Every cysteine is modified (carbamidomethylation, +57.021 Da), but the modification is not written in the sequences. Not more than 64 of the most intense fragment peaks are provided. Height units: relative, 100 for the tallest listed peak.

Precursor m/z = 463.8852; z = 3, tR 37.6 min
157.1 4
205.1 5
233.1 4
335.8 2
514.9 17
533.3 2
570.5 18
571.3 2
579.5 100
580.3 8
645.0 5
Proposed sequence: TMESEAAHGTVTR
Confidence: probable
Mods: none
Theoretical neutral mass: 1388.6354 Da
Precursor mass error: -1.2 ppm
Explained intensity: 93%
Bonds covered: 4 of 12
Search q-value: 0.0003
Neutral mass: 1388.634 Da
Order not fixed by the main ion series: S4-H8, G9-R13
Ions assigned: 157.1 -> y1-18, 205.1 -> a2, 233.1 -> b2, 514.9 -> y10^2+, 533.3 -> y5, 570.5 -> y11-18^2+, 579.5 -> y11^2+, 645.0 -> y12^2+

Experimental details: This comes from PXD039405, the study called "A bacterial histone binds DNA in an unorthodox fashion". Conditions of this sample: organism: Bdellovibrio bacteriovorus; material: cells; extract: sucrose gradient top fraction (soluble cytosolic proteins); method: LTQ Orbitrap Velos, CID, 120 min stepped gradient. For digestion, trypsin was used. Fragmentation = CID. Fragment m/z values are accurate only to about 0.5.